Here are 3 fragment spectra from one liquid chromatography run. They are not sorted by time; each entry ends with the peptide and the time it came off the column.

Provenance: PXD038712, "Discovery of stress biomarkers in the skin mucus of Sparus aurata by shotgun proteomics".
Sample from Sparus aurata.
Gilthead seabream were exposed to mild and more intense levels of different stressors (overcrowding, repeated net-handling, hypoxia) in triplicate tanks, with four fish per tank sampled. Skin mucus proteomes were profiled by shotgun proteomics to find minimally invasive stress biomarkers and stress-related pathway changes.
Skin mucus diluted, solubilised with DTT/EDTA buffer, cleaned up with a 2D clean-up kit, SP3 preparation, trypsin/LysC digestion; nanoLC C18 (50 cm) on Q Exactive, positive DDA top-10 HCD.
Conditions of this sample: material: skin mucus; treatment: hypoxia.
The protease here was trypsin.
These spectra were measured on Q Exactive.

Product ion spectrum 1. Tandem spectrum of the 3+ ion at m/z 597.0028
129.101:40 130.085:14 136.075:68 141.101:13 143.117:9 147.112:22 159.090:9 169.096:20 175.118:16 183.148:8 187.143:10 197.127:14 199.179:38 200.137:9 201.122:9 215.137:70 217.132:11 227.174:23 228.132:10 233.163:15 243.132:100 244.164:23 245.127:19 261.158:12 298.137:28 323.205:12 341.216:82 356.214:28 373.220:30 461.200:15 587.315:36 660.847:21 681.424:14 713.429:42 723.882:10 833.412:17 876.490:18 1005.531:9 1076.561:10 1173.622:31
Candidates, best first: {"IEIIFPAEYPFKPPK": "99%"}
Explained peaks: 243.132 b(2), 341.216 y(3), 215.137 a(2), 136.075 imm Y, 129.101 y(1)-H2O, 199.179 int II-CO, 587.315 y(10)^2, 373.220 int PFK, 356.214 b(3), 298.137 int PAE, 227.174 int II, 244.164 y(2), 147.112 y(1), 660.847 y(11)^2, 169.096 int PA, 245.127 int FP, 876.490 y(7), 233.163 int IF-CO, 461.200 int PAEY, 130.085 y(1)-NH3, 141.101 int PA-CO, 323.205 y(3)-H2O, 261.158 int IF, 217.132 int FP-CO, 1076.561 b(9), 1005.531 y(8)
RT: 139.0 min

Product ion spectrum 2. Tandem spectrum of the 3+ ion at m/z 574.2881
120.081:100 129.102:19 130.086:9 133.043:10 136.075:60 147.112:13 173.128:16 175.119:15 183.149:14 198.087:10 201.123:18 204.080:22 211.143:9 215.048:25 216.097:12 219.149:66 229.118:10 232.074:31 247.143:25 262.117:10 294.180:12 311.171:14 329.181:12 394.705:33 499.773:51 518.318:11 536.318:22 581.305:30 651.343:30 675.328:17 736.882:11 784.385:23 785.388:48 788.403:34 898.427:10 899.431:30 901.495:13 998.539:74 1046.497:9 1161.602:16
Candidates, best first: {"AC[+57.0215]QSIYPLHDVYVR": "99%"}
Explained peaks: 998.539 y(8), 136.075 imm Y, 499.773 y(8)^2, 788.403 y(6), 394.705 y(6)^2, 232.074 b(2), 651.343 y(5), 581.305 y(9)^2, 536.318 y(4), 204.080 a(2), 201.123 int SI, 1161.602 y(9), 173.128 int SI-CO, 175.119 y(1), 311.171 int QSI-H2O, 183.149 int PL-CO, 901.495 y(7), 216.097 int QS, 329.181 int QSI, 736.882 y(12)-NH3^2, 198.087 int QS-H2O, 133.043 imm C(cam), 211.143 int PL
RT: 86.7 min

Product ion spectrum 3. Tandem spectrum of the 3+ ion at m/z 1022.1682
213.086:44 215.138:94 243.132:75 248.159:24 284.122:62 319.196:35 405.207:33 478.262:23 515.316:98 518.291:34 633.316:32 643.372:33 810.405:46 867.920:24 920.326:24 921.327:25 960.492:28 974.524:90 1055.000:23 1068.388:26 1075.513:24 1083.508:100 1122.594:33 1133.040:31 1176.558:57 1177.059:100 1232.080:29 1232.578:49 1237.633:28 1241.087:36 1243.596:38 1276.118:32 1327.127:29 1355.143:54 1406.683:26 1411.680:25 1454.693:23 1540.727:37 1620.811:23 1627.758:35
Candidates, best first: {"EILGTAQSVGC[+57.0215]TIDGRPPHDVIDDINSGK": "99%"}
Explained peaks: 1083.508 y(20)^2, 1177.059 y(22)^2 M+1, 215.138 a(2), 243.132 b(2), 1176.558 y(22)^2, 1355.143 y(26)^2, 1232.578 y(23)-NH3^2 M+1, 810.405 y(15)^2, 518.291 y(5), 405.207 y(4), 633.316 y(6), 1133.040 y(21)^2, 1232.080 y(23)-NH3^2, 960.492 y(9), 1406.683 y(13), 1411.680 y(27)^2, 867.920 y(16)^2, 1075.513 y(10), 1055.000 y(19)^2
Probable second peptide in the scan: APDMSSSEDFPSFGAPVATK (2+, m/z 1020.97): 248.159 y(2), 284.122 b(3), 319.196 y(3), 515.316 y(5), 643.372 y(7), 920.326 b(9), 974.524 y(10)
RT: 107.4 min